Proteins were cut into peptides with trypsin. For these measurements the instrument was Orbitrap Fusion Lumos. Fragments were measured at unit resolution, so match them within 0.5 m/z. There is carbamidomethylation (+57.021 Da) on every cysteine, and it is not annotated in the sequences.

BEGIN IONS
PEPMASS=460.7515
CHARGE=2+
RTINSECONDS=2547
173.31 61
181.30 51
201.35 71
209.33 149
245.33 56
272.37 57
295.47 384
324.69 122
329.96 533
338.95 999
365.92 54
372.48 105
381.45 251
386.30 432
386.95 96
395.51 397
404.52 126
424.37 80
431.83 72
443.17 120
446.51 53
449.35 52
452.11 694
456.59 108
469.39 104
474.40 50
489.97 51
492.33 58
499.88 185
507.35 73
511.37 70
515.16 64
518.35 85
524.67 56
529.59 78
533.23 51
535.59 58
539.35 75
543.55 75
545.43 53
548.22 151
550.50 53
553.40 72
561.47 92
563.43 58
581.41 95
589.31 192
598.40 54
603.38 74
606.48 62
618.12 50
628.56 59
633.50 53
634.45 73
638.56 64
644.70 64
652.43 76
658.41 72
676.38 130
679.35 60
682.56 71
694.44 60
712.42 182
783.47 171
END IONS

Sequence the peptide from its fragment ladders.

The 2+ precursor at m/z 460.7515 corresponds to a neutral mass of 919.488 Da.

y-ion ladder, read starting at the C-terminus, from H2O plus a proton (19.018):
y2 245.33: +226.31 = possibly E + P, or L/I + L/I
y4 469.39: +224.06 = possibly H + S
y 712.42: +243.03 = possibly D + K/Q, or E + N, or G + W, or R + S
y 783.47: +71.05 = A
Last y ion to MH+: 137.03 = H

The b ladder begins at 1.007 (a proton) and is read from the N-terminus:
b 589.31: +588.30 = an open gap
b 676.38: +87.07 = S
Gap between the last b ion and the whole peptide (MH+, less water): 226.11 = possibly E + P, or L/I + L/I

Across the two ladders, b 589.31 to the complement of y 469.39: 137.20 = H

These singly charged ions give only part of the sequence: HA[243.03]HS[226.31].

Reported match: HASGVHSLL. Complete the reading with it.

243.03 = SGV (calculated 243.122)
226.31 = LL (calculated 226.168)
Total: 919.488 Da calculated, 919.488 Da from the precursor.

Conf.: 0.99
Ion assignments: y2+ (245.33), b6++ (295.47), b7++ (338.95), b8++ (395.51), precursor-H2O++ (452.11), y4+ (469.39), b6+ (589.31), b7-H2O+ (658.41), b7+ (676.38), y7-H2O+ (694.44), y7+ (712.42), y8+ (783.47)